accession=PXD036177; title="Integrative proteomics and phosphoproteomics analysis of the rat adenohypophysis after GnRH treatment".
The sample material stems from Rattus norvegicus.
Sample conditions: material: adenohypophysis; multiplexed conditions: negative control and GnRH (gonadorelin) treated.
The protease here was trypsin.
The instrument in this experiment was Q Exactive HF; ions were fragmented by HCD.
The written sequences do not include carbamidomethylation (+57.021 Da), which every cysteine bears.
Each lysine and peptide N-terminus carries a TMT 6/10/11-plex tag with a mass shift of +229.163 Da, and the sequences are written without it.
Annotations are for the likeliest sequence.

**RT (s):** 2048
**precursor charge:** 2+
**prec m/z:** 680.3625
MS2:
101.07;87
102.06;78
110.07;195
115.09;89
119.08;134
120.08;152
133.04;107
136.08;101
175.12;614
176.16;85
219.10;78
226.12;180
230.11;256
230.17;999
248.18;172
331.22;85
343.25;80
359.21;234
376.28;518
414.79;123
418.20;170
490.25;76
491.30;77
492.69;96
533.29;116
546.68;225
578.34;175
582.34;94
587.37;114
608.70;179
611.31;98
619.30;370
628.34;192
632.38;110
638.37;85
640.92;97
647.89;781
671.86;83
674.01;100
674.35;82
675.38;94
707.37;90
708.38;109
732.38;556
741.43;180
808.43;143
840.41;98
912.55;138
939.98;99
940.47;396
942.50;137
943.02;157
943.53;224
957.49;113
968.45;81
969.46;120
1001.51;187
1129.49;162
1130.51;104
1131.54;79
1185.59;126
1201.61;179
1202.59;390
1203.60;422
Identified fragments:
* 175.12 = y1
* 628.34 = y5
* 1001.51 = y8
* 359.21 = b1
* 490.25 = b2
* 619.30 = b3
* 732.38 = b4
* 957.49 = b6
* 940.47 = b6-NH3
* 331.22 = a1
* 101.07 = Q immonium
* 102.06 = E immonium
* 230.17 = intact tag
First choice: EMEIPQVER - 99%
Monoisotopic mass: 1358.7067 Da
Precursor error: +2.8 ppm
Explained intensity: 33%
Backbone bonds with an ion: 6 of 8
Protein match: Major facilitator superfamily domain-containing protein 6 (Mfsd6, A6INV8)
Organism: Rattus norvegicus
Observed mass: 1358.710 Da